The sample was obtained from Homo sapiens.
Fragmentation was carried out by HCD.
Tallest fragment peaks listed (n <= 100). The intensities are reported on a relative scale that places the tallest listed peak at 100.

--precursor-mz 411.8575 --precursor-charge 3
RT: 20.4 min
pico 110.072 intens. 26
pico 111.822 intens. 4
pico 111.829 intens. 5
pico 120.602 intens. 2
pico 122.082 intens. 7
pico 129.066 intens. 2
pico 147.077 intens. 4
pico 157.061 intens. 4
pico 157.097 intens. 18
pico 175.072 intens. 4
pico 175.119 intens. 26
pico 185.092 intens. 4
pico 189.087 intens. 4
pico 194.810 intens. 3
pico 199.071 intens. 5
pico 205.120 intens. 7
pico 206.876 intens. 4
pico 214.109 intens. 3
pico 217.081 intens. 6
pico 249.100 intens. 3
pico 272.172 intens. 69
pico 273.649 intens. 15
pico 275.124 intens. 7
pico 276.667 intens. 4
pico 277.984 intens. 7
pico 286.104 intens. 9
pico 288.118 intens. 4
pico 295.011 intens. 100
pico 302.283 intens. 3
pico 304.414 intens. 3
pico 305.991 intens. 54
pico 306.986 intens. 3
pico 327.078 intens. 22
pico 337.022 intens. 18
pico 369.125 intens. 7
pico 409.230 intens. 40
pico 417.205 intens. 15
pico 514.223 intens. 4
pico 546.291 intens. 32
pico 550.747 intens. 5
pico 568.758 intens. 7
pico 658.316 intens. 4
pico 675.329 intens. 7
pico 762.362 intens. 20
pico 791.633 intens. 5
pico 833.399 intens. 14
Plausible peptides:
1. PSSEASEHHPR	very high, 99%
PTMs: none; Calculated mass: 1232.5534 Da; Explained intensity: 55%; Source protein: DNA-directed RNA polymerase II subunit GRINL1A (POLR2M, P0CAP2); Taxon: Homo sapiens
Interpreted peaks:
175.119  y1
272.172  y2
409.230  y3
205.120  y3^2+
546.291  y4
273.649  y4^2+
675.329  y5
762.362  y6
833.399  y7
417.205  y7^2+
568.758  y10^2+
185.092  b2
157.097  a2
147.077  int. SS-CO
157.061  int. SS-H2O
175.072  int. SS
189.087  int. SE-CO
199.071  int. SE-H2O
217.081  int. SE
275.124  int. HH
288.118  int. SEA
110.072  imm(H)